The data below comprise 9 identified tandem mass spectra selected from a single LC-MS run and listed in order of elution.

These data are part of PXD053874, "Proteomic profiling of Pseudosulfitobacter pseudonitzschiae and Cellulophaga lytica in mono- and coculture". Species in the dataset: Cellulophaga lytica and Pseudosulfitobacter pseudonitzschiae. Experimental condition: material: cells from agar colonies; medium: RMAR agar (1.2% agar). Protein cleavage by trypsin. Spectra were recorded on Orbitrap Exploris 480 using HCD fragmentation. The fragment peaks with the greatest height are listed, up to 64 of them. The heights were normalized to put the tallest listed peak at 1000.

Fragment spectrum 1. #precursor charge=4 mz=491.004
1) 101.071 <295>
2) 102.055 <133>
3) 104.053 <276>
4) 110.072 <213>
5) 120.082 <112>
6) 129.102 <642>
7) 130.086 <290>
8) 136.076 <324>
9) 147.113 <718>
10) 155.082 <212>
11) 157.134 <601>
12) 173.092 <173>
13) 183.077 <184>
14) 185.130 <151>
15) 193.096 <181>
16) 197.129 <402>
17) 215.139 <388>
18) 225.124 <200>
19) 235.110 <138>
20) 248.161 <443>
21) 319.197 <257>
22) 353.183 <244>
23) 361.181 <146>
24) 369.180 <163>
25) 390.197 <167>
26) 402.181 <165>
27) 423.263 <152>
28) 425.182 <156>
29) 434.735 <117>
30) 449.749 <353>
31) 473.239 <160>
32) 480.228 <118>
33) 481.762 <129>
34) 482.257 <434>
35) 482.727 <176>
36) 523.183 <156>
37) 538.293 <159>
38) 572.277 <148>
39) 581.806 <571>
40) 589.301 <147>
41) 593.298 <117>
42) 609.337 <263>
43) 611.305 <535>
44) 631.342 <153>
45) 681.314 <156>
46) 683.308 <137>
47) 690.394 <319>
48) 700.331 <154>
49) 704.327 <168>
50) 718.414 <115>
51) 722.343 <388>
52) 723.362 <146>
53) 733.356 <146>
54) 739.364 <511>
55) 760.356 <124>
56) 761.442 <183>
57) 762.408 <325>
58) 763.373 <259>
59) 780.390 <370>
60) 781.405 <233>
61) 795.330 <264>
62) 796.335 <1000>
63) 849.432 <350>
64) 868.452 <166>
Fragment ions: [(147.113, "y1"), (690.394, "y6"), (761.442, "y7"), (449.749, "y8++"), (581.806, "y10++"), (631.342, "y11++"), (572.277, "b5"), (700.331, "b6"), (129.102, "y1-H2O"), (130.086, "y1-NH3"), (683.308, "b6-NH3"), (704.327, "b13-H2O++"), (402.181, "int(TYH)"), (101.071, "Q immonium"), (102.055, "E immonium"), (110.072, "H immonium"), (120.082, "F immonium"), (136.076, "Y immonium")]
Peptide call: KAEENQVTYHAPGKFNK
P(correct): 90%
Also possible: nothing close

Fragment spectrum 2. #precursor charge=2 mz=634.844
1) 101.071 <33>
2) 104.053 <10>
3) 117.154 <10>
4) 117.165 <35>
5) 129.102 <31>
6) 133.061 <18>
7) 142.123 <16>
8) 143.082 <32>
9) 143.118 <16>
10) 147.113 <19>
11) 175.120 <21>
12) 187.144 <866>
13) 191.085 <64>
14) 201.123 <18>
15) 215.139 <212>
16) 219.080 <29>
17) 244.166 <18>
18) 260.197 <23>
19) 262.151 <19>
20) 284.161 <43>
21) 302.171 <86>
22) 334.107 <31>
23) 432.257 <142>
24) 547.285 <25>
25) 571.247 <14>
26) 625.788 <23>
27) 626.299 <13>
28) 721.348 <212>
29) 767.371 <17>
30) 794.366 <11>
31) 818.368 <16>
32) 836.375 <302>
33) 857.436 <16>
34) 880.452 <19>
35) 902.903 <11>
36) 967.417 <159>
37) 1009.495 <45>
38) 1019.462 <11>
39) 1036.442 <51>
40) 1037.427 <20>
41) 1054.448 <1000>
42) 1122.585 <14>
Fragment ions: [(147.113, "y1"), (260.197, "y2"), (571.247, "b5"), (767.371, "b7"), (880.452, "b8"), (1009.495, "b9"), (1122.585, "b10"), (129.102, "y1-H2O")]
Peptide call: SPDRDPVIEIK
P(correct): 90%
Also possible: nothing close
Probably co-isolated: TISMDSSDGLSR [z=2] - y1 175.120, b2 215.139, y2 262.151, b3 302.171, y4 432.257, y5 547.285, y7 721.348, y8 836.375, y9 967.417, y10 1054.448

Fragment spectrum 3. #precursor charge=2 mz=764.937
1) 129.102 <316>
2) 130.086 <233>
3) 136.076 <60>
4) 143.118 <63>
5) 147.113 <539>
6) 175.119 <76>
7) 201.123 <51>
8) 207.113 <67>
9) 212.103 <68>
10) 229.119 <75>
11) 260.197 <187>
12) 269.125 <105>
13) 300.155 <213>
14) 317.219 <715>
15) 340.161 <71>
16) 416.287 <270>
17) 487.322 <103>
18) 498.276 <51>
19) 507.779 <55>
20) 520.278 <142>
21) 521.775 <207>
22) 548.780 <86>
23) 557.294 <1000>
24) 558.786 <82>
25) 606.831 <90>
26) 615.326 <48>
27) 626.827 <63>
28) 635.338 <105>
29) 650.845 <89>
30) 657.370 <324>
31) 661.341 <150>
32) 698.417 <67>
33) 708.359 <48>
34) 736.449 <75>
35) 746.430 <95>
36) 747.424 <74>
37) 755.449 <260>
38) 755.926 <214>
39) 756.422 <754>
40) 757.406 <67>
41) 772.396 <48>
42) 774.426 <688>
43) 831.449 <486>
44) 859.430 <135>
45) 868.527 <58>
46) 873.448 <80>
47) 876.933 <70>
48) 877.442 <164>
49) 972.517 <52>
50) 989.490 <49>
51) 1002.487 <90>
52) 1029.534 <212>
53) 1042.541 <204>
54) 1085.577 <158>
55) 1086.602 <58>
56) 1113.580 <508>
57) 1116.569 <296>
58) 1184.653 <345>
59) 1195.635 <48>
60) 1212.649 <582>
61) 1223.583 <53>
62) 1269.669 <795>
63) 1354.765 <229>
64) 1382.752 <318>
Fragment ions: [(147.113, "y1"), (260.197, "y2"), (317.219, "y3"), (416.287, "y4"), (487.322, "y5"), (698.417, "y7"), (868.527, "y9"), (498.276, "b4"), (661.341, "b5"), (774.426, "b6"), (831.449, "b7"), (1042.541, "b9"), (521.775, "b9++"), (1113.580, "b10"), (557.294, "b10++"), (1212.649, "b11"), (606.831, "b11++"), (1269.669, "b12"), (635.338, "b12++"), (1382.752, "b13"), (129.102, "y1-H2O"), (130.086, "y1-NH3"), (757.406, "b6-NH3"), (548.780, "b10-NH3++"), (626.827, "b12-NH3++"), (746.430, "a6"), (1184.653, "a11"), (1354.765, "a13"), (755.926, "precursor-H2O++"), (756.422, "precursor-NH3++"), (212.103, "int(PN)"), (269.125, "int(GPN)"), (340.161, "int(GPNA)"), (136.076, "Y immonium")]
Peptide call: RINNYLGPNAVGIK
P(correct): 99%
Also possible: nothing close

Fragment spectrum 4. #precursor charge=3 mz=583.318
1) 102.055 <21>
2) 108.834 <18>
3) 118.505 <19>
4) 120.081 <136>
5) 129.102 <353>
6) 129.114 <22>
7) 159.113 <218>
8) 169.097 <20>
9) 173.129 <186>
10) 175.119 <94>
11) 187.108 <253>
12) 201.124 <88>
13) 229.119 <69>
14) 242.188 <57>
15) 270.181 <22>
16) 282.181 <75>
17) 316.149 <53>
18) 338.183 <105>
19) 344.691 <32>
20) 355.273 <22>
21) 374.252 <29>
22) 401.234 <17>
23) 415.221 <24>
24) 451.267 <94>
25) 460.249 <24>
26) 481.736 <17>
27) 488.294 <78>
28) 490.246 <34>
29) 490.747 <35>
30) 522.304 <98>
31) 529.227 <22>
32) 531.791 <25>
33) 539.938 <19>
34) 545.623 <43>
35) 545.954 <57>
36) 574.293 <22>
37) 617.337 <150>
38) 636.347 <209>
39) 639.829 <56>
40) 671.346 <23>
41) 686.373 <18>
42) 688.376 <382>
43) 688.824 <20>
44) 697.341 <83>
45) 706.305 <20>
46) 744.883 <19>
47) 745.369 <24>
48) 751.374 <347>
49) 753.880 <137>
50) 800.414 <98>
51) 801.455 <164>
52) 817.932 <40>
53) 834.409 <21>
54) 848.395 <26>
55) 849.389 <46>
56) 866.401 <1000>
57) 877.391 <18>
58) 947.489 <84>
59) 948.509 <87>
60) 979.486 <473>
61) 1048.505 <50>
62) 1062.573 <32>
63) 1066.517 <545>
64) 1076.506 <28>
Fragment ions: [(175.119, "y1"), (374.252, "y3"), (488.294, "y4"), (617.337, "y5"), (688.376, "y6"), (344.691, "y6++"), (801.455, "y7"), (401.234, "y7++"), (1062.573, "y9"), (531.791, "y9++"), (639.829, "y11++"), (697.341, "y12++"), (753.880, "y13++"), (817.932, "y14++"), (545.623, "y14+++"), (242.188, "b2"), (355.273, "b3"), (686.373, "b6"), (800.414, "b7"), (947.489, "b8"), (671.346, "y6-NH3"), (688.824, "y12-NH3++"), (744.883, "y13-H2O++"), (745.369, "y13-NH3++"), (316.149, "int(LDS)"), (102.055, "E immonium"), (120.081, "F immonium"), (129.114, "R immonium"), (545.954, "y14+++ 13C")]
Peptide call: LKLDSENFLAENAKR
P(correct): 99%
Also possible: nothing close
Probably co-isolated: VSIDDNALYR [z=2] - b2 187.108, y2 338.183, b4 415.221, y3 451.267, y4 522.304, y5 636.347, y6 751.374, y7 866.401, y8 979.486, y9 1066.517

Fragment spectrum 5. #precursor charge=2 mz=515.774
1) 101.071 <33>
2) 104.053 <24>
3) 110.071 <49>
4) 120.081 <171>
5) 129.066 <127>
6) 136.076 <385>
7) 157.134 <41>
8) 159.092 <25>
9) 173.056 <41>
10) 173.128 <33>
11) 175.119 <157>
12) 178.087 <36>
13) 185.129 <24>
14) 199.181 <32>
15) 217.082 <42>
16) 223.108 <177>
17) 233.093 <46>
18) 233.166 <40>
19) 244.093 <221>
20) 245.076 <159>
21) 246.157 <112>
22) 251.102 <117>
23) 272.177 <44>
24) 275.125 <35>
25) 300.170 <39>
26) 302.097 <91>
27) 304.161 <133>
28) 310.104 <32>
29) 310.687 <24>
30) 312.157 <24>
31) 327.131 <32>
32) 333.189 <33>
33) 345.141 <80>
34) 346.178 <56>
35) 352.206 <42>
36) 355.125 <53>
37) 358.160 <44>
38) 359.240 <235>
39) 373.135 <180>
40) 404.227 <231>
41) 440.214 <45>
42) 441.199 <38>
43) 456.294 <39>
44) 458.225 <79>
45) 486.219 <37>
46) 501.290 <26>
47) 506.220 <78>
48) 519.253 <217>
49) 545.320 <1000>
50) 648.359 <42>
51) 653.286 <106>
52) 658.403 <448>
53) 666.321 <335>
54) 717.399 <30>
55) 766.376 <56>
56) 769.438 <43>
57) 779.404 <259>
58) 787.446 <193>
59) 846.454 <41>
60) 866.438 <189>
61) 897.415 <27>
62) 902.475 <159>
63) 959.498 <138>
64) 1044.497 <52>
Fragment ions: [(175.119, "y1"), (246.157, "y2"), (359.240, "y3"), (545.320, "y4"), (658.403, "y5"), (787.446, "y6"), (902.475, "y7"), (959.498, "y8"), (129.066, "b2"), (244.093, "b3"), (373.135, "b4"), (486.219, "b5"), (769.438, "y6-H2O"), (355.125, "b4-H2O"), (101.071, "a2"), (345.141, "a4"), (458.225, "a5"), (157.134, "int(IA-CO)"), (173.056, "int(GD)"), (185.129, "int(IA)"), (217.082, "int(DE-CO)"), (245.076, "int(DE)"), (272.177, "int(IW-CO)"), (300.170, "int(IW)"), (302.097, "int(GDE)"), (358.160, "int(DEI)"), (159.092, "W immonium")]
Peptide call: AGDEIWIAR
P(correct): 90%
Also possible: nothing close

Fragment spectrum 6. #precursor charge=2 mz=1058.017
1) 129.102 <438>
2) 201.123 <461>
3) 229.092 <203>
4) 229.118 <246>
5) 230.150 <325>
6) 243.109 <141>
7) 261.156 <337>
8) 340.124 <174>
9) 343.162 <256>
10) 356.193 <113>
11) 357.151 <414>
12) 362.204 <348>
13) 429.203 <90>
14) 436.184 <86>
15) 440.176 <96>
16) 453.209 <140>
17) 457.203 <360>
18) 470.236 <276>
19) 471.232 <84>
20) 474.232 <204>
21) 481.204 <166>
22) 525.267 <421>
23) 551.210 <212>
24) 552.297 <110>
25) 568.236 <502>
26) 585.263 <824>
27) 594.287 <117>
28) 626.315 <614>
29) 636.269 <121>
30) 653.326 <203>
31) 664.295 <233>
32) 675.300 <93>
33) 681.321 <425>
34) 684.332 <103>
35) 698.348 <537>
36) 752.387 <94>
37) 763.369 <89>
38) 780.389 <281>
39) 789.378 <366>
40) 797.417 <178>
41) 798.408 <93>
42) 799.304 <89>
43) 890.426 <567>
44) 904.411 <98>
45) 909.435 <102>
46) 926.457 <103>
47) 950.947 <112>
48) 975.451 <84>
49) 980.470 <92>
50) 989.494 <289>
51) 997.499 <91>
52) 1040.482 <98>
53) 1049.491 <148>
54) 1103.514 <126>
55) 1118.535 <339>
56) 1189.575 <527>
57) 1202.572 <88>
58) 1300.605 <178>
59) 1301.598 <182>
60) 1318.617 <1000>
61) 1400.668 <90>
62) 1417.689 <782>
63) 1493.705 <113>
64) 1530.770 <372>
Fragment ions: [(261.156, "y2"), (362.204, "y3"), (525.267, "y4"), (626.315, "y5"), (789.378, "y6"), (890.426, "y7"), (989.494, "y8"), (1118.535, "y9"), (1189.575, "y10"), (1318.617, "y11"), (1417.689, "y12"), (1530.770, "y13"), (229.118, "b2"), (343.162, "b3"), (457.203, "b4"), (585.263, "b5"), (698.348, "b6"), (797.417, "b7"), (926.457, "b8"), (997.499, "b9"), (1300.605, "y11-H2O"), (1301.598, "y11-NH3"), (1400.668, "y12-NH3"), (440.176, "b4-NH3"), (568.236, "b5-NH3"), (681.321, "b6-NH3"), (780.389, "b7-NH3"), (909.435, "b8-NH3"), (980.470, "b9-NH3"), (201.123, "a2"), (229.092, "int(NN)"), (230.150, "int(TK)"), (243.109, "int(NQ)"), (356.193, "int(NQL)"), (357.151, "int(NNQ)"), (470.236, "int(INNQ)")]
Peptide call: DINNQLVEAEVTYTYTKN
P(correct): 99%
Also possible: nothing close

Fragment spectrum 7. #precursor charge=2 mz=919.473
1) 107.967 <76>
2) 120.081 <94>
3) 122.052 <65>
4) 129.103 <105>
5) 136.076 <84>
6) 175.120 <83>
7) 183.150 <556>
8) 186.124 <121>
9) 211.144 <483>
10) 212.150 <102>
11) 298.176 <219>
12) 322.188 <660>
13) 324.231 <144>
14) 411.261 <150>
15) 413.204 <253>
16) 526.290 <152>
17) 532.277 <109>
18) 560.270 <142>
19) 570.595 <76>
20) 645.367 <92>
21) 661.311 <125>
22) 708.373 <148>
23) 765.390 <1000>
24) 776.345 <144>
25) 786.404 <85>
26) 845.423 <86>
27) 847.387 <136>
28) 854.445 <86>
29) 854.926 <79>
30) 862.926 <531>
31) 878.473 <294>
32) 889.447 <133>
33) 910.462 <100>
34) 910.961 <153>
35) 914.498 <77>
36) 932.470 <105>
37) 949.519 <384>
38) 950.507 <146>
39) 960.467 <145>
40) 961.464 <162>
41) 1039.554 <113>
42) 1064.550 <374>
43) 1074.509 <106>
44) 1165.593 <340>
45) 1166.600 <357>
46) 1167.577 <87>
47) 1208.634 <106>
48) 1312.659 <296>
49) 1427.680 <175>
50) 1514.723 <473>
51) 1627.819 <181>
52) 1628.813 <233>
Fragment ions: [(175.120, "y1"), (322.188, "y2"), (708.373, "y6"), (765.390, "y7"), (878.473, "y8"), (949.519, "y9"), (1064.550, "y10"), (1165.593, "y11"), (1312.659, "y12"), (1427.680, "y13"), (1514.723, "y14"), (1627.819, "y15"), (862.926, "y16++"), (211.144, "b2"), (324.231, "b3"), (411.261, "b4"), (526.290, "b5"), (889.447, "b8"), (960.467, "b9"), (932.470, "y9-NH3"), (183.150, "a2"), (910.462, "precursor-H2O++"), (910.961, "precursor-NH3++"), (298.176, "int(PLS)"), (413.204, "int(PLSD)"), (560.270, "int(PLSDF)"), (120.081, "F immonium"), (961.464, "b9 13C"), (1166.600, "y11 13C"), (1628.813, "y15 13C")]
Peptide call: IPLSDFTDAIGGITDFR
P(correct): 99%
Also possible: nothing close

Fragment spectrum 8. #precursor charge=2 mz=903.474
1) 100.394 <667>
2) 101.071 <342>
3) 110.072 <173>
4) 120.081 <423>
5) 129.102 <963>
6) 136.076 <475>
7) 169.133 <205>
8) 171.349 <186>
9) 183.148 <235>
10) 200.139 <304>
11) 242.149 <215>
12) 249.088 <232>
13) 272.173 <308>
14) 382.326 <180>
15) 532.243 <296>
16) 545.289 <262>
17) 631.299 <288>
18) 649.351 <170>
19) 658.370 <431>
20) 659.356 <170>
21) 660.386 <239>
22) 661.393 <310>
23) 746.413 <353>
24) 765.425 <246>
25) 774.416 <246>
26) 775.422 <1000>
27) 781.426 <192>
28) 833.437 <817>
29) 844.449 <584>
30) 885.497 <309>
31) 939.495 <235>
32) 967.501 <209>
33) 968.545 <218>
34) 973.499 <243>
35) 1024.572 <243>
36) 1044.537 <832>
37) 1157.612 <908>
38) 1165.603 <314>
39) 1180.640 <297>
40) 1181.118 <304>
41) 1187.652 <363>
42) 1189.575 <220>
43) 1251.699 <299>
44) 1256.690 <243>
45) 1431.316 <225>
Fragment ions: [(272.173, "y2"), (545.289, "y4"), (658.370, "y5"), (844.449, "y6"), (973.499, "y7"), (1044.537, "y8"), (1157.612, "y9"), (1256.690, "y10"), (833.437, "b8"), (532.243, "b5-H2O"), (631.299, "b6-H2O"), (136.076, "Y immonium")]
Peptide call: DLYGTVLAEWLC[+71.0371]VPR
P(correct): 90%
Also possible: nothing close

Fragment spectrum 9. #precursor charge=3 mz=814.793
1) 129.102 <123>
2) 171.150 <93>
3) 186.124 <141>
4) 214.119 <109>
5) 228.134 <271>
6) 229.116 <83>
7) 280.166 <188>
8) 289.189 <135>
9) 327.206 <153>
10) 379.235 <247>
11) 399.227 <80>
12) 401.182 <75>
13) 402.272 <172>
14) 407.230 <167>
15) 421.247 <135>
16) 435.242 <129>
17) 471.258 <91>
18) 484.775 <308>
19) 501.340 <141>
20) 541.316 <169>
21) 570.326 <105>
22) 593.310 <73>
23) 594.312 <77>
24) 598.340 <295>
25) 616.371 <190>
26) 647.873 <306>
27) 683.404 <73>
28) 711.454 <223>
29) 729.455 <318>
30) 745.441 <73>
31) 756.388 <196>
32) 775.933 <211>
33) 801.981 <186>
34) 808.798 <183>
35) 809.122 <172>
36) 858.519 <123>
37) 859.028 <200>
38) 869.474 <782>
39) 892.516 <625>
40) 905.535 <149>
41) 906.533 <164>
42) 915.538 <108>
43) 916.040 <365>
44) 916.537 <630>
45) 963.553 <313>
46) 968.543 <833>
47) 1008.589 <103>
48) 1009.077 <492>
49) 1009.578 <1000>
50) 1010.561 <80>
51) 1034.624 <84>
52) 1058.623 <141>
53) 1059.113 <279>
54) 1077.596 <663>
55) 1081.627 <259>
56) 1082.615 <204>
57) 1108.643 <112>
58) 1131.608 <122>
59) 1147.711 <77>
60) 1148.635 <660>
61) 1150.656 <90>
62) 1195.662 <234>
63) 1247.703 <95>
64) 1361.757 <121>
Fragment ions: [(289.189, "y3"), (402.272, "y4"), (501.340, "y5"), (616.371, "y6"), (729.455, "y7"), (892.516, "y8"), (963.553, "y9"), (1077.596, "y10"), (1148.635, "y11"), (1247.703, "y12"), (1361.757, "y13"), (229.116, "b2"), (399.227, "b4"), (756.388, "b7"), (869.474, "b8"), (435.242, "b8++"), (968.543, "b9"), (484.775, "b9++"), (1081.627, "b10"), (541.316, "b10++"), (1195.662, "b11"), (598.340, "b11++"), (647.873, "b12++"), (775.933, "b15++"), (129.102, "y1-H2O"), (1131.608, "y11-NH3"), (808.798, "precursor-H2O+++"), (809.122, "precursor-NH3+++"), (186.124, "int(NV-CO)"), (214.119, "int(NV)"), (228.134, "int(NI)"), (327.206, "int(NIV)"), (471.258, "int(IKDN)")]
Peptide call: LDGIKDNIVLNVANAYLDVLAAK
P(correct): 99%
Also possible: nothing close